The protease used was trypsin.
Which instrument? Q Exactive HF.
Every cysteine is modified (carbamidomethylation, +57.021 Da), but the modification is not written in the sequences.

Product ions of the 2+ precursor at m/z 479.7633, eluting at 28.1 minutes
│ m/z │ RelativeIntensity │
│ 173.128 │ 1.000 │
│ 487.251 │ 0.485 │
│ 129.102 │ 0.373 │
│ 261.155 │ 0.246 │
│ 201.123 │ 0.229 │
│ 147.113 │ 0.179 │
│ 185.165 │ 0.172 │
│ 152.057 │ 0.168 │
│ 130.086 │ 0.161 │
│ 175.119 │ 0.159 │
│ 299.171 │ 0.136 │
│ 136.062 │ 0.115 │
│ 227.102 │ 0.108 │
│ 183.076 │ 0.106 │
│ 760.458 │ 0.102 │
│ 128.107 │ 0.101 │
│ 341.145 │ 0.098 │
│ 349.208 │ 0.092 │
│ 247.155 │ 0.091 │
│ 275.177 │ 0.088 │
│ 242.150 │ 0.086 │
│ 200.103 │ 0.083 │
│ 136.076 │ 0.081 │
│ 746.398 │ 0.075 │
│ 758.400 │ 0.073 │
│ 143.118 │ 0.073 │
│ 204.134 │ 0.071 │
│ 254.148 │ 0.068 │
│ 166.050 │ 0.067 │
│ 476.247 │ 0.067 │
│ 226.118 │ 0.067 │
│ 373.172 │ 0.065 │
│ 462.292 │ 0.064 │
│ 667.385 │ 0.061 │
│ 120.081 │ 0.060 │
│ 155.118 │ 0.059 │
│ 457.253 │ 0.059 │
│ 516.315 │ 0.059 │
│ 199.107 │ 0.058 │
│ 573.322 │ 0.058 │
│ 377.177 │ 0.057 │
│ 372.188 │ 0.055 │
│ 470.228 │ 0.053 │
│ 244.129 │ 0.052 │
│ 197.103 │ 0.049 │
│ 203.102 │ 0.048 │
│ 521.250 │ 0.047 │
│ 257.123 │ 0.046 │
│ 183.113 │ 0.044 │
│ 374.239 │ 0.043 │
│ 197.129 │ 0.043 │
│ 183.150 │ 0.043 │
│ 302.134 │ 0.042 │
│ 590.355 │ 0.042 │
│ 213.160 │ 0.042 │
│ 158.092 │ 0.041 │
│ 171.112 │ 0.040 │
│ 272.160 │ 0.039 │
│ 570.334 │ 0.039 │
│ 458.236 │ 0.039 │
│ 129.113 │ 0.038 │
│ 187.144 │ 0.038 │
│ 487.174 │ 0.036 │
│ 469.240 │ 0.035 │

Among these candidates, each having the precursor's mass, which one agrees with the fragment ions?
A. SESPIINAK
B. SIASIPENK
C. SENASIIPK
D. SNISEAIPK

Option B: SIASIPENK. Counting the matched b and y ions gives 1 for A, 7 for B, 1 for C and 1 for D.

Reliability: 98%
Peak annotations: y1 at 147.113, y2 at 261.155, y4 at 487.251, y4++ at 244.129, y7 at 758.400, b2 at 201.123, b3 at 272.160, y1-H2O at 129.102, y1-NH3 at 130.086, y3-H2O at 372.188, y3-NH3 at 373.172, y4-H2O at 469.240, y4-NH3 at 470.228, b2-H2O at 183.113, b3-H2O at 254.148, a2 at 173.128, int(PE-CO) at 199.107, int(PE) at 227.102, int(PEN) at 341.145